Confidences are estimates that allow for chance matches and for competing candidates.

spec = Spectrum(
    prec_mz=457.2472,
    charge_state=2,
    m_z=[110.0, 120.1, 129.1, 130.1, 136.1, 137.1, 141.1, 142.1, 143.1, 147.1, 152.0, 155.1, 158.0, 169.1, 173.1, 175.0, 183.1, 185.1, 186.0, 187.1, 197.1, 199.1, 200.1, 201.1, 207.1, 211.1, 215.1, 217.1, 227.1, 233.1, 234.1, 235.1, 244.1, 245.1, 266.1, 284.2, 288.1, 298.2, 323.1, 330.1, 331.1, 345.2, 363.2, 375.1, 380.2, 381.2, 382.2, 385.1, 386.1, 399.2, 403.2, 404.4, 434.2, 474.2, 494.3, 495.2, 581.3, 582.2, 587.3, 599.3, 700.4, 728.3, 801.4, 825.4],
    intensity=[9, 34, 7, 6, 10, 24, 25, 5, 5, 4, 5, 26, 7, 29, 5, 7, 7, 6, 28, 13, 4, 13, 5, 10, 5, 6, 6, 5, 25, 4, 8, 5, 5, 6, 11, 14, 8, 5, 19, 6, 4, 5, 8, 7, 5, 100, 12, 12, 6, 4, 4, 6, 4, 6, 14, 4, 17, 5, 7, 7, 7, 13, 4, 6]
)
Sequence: ANFSLPEK[+8.0142], firm
Modified residues: a heavy SILAC label on K8; Mass error: +0.2 ppm; Share of listed intensity explained: 51%
Peak identities:
mz,ion
120.1,imm(F)
137.1,y1-H2O
155.1,y1
158.0,a2
169.1,b2-NH3
186.0,b2
266.1,y2-H2O
284.2,y2
363.2,y3-H2O
381.2,y3
382.2,y3 isotope
403.2,b4-NH3
494.3,y4
495.2,y4 isotope
581.3,y5
582.2,y5 isotope
728.3,y6
825.4,y7-NH3

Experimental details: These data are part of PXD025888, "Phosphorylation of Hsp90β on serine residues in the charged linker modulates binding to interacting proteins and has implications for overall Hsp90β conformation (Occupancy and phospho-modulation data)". Organism of origin: Homo sapiens. Mass spectrometer used: Orbitrap Fusion. Fragment m/z values are accurate only to about 0.5.